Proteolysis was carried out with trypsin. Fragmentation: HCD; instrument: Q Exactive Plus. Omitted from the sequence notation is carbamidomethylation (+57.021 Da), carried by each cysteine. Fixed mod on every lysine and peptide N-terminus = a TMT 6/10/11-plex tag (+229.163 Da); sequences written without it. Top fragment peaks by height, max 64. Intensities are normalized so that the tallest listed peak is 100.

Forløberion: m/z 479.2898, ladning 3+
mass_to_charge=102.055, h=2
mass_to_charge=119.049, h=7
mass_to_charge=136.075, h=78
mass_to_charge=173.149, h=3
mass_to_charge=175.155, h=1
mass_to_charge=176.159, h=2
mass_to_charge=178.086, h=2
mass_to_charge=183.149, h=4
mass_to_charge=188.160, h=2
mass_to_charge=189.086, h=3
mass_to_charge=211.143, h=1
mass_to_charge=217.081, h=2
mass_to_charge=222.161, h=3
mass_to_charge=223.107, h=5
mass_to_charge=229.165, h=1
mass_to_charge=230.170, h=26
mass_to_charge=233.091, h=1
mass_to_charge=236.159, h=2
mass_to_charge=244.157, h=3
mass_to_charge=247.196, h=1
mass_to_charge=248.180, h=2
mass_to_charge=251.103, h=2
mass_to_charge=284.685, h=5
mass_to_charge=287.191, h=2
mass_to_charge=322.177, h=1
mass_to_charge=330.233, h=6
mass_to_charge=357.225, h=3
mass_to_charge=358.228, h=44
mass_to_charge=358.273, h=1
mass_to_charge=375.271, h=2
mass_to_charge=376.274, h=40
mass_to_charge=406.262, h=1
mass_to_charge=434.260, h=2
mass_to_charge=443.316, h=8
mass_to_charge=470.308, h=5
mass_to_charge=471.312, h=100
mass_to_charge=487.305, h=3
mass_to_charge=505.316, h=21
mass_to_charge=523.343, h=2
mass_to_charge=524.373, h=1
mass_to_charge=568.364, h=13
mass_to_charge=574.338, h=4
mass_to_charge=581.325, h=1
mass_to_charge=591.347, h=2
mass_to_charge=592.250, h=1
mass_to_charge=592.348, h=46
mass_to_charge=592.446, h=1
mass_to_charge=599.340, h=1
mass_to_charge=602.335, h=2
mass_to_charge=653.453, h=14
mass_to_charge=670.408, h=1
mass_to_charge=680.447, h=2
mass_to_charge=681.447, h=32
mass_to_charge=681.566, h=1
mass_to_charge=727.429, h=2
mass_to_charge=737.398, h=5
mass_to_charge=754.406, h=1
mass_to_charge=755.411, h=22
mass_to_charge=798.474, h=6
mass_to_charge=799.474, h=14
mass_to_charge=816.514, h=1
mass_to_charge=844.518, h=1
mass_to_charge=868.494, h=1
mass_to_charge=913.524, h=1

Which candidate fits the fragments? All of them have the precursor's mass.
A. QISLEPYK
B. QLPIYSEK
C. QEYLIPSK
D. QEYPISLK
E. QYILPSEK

Best fit: B
Totals of matched b and y ions: 3 for A, 10 for B, 2 for C, 2 for D and 5 for E.

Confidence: 99%
Annotation:
* 471.31 = b2
* 136.08 = Y immonium
* 592.35 = y3
* 358.23 = b1
* 376.27 = y1
* 681.45 = b4
* 230.17 = tag ion
* 755.41 = y4
* 505.32 = y2
* 653.45 = a4
* 568.36 = b3
* 443.32 = a2
* 330.23 = a1
* 737.40 = y4-H2O
* 223.11 = int(YS-CO)
* 183.15 = int(LP-CO)
* 574.34 = y3-H2O
* 487.31 = y2-H2O
* 244.16 = y2-H2O^2
* 189.09 = int(SE-CO)
* 217.08 = int(SE)
* 251.10 = int(YS)
* 102.06 = E immonium
* 868.49 = y5
* 844.52 = b5
* 233.09 = int(YS-H2O)
* 211.14 = int(LP)
* 816.51 = a5
* 913.52 = b6-H2O